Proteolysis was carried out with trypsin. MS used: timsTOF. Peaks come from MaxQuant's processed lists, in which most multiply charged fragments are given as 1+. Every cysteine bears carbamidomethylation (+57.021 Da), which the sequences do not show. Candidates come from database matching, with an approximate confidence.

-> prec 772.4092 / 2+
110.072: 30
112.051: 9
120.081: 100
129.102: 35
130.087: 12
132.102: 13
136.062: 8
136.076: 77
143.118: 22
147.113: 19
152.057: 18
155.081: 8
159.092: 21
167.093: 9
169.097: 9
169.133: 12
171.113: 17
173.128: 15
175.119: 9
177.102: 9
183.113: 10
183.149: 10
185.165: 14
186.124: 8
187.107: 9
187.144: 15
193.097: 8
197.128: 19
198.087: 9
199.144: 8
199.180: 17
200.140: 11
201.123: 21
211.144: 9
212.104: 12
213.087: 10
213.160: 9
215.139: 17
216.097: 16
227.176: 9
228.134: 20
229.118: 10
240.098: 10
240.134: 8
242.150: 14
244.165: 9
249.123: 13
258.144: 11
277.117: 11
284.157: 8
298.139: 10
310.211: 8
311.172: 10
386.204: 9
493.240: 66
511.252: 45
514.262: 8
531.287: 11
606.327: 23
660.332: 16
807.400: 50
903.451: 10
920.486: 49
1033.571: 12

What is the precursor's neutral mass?
The calculation (m/z − 1.00728) × 2 returns 1542.804 Da.

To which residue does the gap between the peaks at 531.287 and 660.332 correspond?
The two peaks differ by 129.045; this matches glutamate (E), residue mass 129.043.

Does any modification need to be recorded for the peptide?
Yes. Modification list: cyclisation to pyroglutamate on the N-terminus.

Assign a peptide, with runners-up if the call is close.
[Gln->pyro-Glu]-QALNTLLFEQQQK (99%)

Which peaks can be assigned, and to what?
120.081 [imm. F]; 129.102 [y1-H2O]; 130.087 [y1-NH3]; 147.113 [y1]; 155.081 [a2]; 258.144 [y2-NH3]; 386.204 [y3-NH3]; 493.240 [b5-H2O]; 511.252 [b5]; 514.262 [y4-NH3]; 531.287 [y4]; 606.327 [b6-H2O]; 660.332 [y5]; 807.400 [y6]; 903.451 [y7-NH3]; 920.486 [y7]; 1033.571 [y8]

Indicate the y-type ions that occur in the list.
y1, y4, y5, y6, y7 and y8.

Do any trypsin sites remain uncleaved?
Missed cleavages: none.

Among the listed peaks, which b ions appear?
b5.

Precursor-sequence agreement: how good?
Theoretical m/z = 772.4094, thus error = -0.2 ppm.